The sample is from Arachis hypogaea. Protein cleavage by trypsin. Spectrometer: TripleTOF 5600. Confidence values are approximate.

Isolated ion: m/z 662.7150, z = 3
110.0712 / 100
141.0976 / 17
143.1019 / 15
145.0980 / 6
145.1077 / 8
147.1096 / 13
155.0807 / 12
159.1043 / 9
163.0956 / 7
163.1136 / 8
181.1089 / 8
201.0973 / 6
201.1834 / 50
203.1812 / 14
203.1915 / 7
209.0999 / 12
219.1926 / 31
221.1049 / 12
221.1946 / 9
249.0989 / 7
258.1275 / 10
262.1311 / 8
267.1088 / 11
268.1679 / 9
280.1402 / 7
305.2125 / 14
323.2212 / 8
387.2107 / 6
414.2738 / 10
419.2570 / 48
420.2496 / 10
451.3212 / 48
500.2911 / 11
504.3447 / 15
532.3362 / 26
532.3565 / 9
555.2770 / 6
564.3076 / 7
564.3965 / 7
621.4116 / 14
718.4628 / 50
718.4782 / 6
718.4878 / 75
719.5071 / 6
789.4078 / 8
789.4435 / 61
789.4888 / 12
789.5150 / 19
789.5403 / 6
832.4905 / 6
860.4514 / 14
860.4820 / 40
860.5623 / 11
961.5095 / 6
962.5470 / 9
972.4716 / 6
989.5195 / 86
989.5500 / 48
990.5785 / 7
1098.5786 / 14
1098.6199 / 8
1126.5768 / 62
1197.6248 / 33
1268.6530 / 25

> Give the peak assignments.
H immonium	110.0712
internal PG	155.0807
internal EH-H2O	249.0989
internal EH	267.1088
internal PGI	268.1679
internal HAA	280.1402
whole tag	305.2125
b1	419.2570
y1	451.3212
a2	504.3447
b2	532.3362
b7-NH3++	555.2770
y2	564.3965
y3	621.4116
y4	718.4782
b4	789.4435
y5	789.5150
a5	832.4905
b5	860.4820
y6	860.5623
b6	989.5195
b7	1126.5768
b8	1197.6248
b9	1268.6530

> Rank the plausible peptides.
(itraq8)-NLEQAEHAAPGIK(itraq8)
Posterior probability: 99%
Close rivals: none found

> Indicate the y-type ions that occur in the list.
y1, y2, y3, y4, y5 and y6.

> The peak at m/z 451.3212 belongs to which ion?
The ion at m/z 451.3212 is y1, corresponding to the last residue (K), charge 1+.

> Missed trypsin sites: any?
It has none.